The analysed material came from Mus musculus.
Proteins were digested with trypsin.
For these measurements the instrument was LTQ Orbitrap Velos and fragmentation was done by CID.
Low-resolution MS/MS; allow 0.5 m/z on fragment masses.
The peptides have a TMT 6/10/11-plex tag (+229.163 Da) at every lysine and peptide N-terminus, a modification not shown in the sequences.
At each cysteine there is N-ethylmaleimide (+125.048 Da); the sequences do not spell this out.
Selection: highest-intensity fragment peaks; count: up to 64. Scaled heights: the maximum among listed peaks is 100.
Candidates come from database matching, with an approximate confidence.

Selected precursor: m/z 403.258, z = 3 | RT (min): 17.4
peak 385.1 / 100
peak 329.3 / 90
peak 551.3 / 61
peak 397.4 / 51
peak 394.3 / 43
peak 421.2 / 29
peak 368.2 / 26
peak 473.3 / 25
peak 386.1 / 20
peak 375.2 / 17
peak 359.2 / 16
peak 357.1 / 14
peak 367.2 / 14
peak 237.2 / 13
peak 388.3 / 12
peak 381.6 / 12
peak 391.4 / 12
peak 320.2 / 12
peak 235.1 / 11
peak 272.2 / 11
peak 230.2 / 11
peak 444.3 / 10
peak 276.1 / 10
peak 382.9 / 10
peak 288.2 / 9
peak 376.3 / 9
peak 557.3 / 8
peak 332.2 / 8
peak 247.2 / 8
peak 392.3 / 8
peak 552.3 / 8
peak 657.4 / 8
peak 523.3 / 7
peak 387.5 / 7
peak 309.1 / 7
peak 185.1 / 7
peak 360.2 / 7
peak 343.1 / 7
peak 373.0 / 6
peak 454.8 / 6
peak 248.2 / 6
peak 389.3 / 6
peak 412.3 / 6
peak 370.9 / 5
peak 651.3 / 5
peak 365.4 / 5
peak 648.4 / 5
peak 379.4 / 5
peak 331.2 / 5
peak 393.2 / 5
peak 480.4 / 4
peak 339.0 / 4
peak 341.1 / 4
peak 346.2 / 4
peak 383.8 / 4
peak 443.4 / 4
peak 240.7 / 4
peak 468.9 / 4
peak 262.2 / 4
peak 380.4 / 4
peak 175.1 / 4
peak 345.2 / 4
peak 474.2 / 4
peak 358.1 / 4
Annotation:
y2 2+ 237.2
b3 2+ 276.1
y4 2+ 329.3
y1-NH3 or b5-H2O 2+ 359.2
b1 367.2
b5 2+ 368.2
prec-H2O 3+ 397.4
y6 2+ 421.2
y2 473.3
y2 iso1 474.2
b2 480.4
a3 523.3
b3 551.3
b3 iso1 552.3
b4 648.4
y4 657.4
Proposed peptides:
1. HLAPSPK: confident
Calculated mass: 1206.7490 Da | Intensity explained: 43% | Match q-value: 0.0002 | Organism: Mus musculus | Precursor neutral mass: 1206.752 Da | Stretches of unproven order: P6-K7